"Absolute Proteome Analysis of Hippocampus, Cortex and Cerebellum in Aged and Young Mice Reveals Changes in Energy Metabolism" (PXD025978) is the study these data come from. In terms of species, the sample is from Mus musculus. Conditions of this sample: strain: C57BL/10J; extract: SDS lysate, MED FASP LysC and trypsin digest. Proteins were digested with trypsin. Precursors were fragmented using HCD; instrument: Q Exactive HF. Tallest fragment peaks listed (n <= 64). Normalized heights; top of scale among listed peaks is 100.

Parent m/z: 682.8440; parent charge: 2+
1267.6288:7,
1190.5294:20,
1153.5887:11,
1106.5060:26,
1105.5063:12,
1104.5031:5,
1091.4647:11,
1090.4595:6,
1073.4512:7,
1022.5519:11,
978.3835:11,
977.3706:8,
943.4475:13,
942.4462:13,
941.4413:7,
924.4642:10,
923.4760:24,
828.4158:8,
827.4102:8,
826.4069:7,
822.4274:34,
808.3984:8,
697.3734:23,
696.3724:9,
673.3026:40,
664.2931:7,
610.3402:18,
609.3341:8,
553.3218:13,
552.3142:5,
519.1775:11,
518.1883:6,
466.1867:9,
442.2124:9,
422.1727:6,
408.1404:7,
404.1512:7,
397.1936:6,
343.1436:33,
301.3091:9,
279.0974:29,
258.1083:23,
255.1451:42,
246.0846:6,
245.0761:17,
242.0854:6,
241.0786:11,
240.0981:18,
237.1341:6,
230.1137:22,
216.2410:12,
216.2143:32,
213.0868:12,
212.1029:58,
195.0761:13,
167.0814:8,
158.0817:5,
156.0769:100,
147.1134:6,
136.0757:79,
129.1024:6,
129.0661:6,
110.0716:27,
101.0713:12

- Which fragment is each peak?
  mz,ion
147.1134,y1
822.4274,y8
923.4760,y9
1022.5519,y10
1153.5887,y11
1267.6288,y12
212.1029,b2
343.1436,b3
442.2124,b4
129.1024,y1-H2O
195.0761,b2-NH3
466.1867,int(PGHAC)
110.0716,Imm-H

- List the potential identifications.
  {"PNMVTPGHACPIK": "very strong, 99%"}

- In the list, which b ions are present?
  b2, b3 and b4.

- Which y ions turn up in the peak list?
  y1, y8, y9, y10, y11 and y12.